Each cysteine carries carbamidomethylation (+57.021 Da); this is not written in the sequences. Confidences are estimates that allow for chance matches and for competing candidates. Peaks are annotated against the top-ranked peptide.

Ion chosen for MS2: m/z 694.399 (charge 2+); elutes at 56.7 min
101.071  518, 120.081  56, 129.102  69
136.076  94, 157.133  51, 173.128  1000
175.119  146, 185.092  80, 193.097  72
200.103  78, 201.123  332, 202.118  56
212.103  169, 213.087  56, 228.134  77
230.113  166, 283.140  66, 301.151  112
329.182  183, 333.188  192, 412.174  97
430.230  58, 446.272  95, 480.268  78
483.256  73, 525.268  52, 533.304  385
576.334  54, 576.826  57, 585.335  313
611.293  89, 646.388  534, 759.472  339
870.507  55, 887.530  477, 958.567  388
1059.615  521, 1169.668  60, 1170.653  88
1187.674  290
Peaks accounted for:
y1: 175.119
y3: 333.188
y4: 446.272
y5: 533.304
y6: 646.388
y7: 759.472
y8: 887.530
y9: 958.567
y10: 1059.615
y11: 1187.674
b2: 201.123
b3: 329.182
b4: 430.230
y8-NH3: 870.507
y11-H2O: 1169.668
y11-NH3: 1170.653
y11-H2O++: 585.335
b5-H2O: 483.256
a2: 173.128
AQ internal: 200.103
QT-CO internal: 202.118
QT-H2O internal: 212.103
VQ internal: 228.134
QT internal: 230.113
QTA-H2O internal: 283.140
QTA internal: 301.151
Q immonium: 101.071
ID: TVQTAQILSISAR - 99%
Modifications: none | Elemental formula: C59H106N18O20 | Monoisotopic mass: 1386.7831 Da | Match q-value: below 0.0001 | Protein: Phosphohistidine phosphatase SixA (MXAN_5338, Q1D1I5) | Neutral mass: 1386.783 Da | Stretches of unproven order: T1-V2, S11-A12

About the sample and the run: The sample analysed here came from Myxococcus xanthus DK 1622. Sample conditions: strain: DK1622 derivative. The proteins were cleaved with trypsin. Spectra from Q Exactive.